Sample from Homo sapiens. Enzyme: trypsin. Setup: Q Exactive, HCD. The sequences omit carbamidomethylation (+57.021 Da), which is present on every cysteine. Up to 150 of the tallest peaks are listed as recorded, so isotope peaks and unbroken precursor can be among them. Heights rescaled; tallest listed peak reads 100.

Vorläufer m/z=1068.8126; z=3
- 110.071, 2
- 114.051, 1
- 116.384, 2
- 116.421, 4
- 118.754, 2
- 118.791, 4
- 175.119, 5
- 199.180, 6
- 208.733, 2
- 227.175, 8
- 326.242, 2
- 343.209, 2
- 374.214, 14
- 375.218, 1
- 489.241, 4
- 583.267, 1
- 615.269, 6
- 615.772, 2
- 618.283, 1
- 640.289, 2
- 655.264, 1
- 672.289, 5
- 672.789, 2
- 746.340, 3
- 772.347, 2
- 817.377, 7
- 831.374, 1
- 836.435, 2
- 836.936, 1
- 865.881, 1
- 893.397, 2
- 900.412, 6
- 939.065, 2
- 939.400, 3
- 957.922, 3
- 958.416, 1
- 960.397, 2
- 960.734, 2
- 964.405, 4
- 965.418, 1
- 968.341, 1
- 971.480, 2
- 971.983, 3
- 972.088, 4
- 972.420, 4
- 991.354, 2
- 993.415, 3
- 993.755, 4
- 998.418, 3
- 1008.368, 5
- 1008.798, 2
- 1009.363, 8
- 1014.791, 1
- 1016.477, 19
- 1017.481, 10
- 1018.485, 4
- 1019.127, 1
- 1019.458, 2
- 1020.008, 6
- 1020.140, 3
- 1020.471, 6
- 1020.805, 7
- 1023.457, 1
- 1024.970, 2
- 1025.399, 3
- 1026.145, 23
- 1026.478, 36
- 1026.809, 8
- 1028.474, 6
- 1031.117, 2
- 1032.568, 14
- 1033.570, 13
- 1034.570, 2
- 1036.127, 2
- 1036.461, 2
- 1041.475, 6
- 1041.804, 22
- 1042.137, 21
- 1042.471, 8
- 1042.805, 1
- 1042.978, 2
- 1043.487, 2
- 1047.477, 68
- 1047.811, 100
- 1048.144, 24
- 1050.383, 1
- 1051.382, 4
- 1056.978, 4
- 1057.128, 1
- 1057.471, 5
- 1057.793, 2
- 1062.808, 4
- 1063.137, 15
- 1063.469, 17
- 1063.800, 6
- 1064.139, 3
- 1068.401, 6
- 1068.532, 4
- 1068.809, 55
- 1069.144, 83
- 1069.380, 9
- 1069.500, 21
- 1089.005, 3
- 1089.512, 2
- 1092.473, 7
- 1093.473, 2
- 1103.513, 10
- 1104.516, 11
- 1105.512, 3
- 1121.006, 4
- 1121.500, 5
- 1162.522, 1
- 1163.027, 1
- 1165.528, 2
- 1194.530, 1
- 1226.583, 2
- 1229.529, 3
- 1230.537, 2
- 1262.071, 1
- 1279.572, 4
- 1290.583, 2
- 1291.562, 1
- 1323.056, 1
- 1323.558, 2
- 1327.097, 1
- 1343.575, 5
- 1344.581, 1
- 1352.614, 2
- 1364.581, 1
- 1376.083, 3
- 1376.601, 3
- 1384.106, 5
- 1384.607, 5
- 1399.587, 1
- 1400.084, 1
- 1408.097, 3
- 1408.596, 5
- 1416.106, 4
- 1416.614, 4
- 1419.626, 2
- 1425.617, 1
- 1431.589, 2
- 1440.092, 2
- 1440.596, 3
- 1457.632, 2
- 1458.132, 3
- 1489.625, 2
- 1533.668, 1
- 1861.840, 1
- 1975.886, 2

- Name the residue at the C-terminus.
  R, that is, arginine.

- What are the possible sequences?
  LLVSM(+15.99)CQGNRDENQSINHQM(+15.99)AQEDAQR
Est. probability: 0.99

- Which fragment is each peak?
  prec-CH4SO+++ M+1 (1047.811), prec+++ M+1 (1069.144), prec-CH4SO+++ (1047.477), prec+++ (1068.809), prec-CH4SO+++ M+2 (1048.144), prec-NH3+++ M+1 (1063.469), prec-NH3+++ (1063.137), y3 (374.214), b2 (227.175), y7 (817.377), y9 (1092.473), prec-NH3+++ M+2 (1063.800), a2 (199.180), y8-CH4SO (900.412), y9-CH4SO (1028.474), y10++ (615.269), y11 (1343.575), b18++ M+1 (1057.471), b19++ M+1 (1121.500), y1 (175.119), y11++ (672.289), y24-CH4SO++ M+1 (1408.596), y8 (964.405), b19++ (1121.006), prec-H2O+++ (1062.808), b18++ (1056.978), b24++ M+1 (1416.614), y4 (489.241), b24++ (1416.106), y11-CH4SO (1279.572), y25+++ M+1 (993.755), y24-CH4SO++ (1408.097), y16++ (957.922), y25+++ (993.415), y24++ M+1 (1440.596), y6 (746.340), prec-NH3+++ M+3 (1064.139), y25-CH4SO++ M+1 (1458.132), y10 (1229.529), y11++ M+1 (672.789), y25++ (1489.625), y24+++ (960.397), b11 (1290.583), y9 M+1 (1093.473), y10++ M+1 (615.772), b3 (326.242), b17 (1975.886), y24-NH3++ (1431.589), y24++ (1440.092), y10-CH4SO (1165.528), y26+++ (1031.117), y10 M+1 (1230.537), y13++ (772.347), y22++ M+1 (1323.558), y25-CH4SO++ (1457.632), y11-CH4SO++ (640.289), b11-CH4SO (1226.583), y15++ (893.397), imm. H (110.071), y24+++ M+1 (960.734), b12 (1419.626), y16++ M+1 (958.416), y22++ (1323.056), b20++ (1194.530), y3 M+1 (375.218), b15-H2O++ (865.881), b14++ (831.374), y5 (618.283), y10-CH4SO++ (583.267), b16 (1861.840), y11 M+1 (1344.581), b13 (1533.668)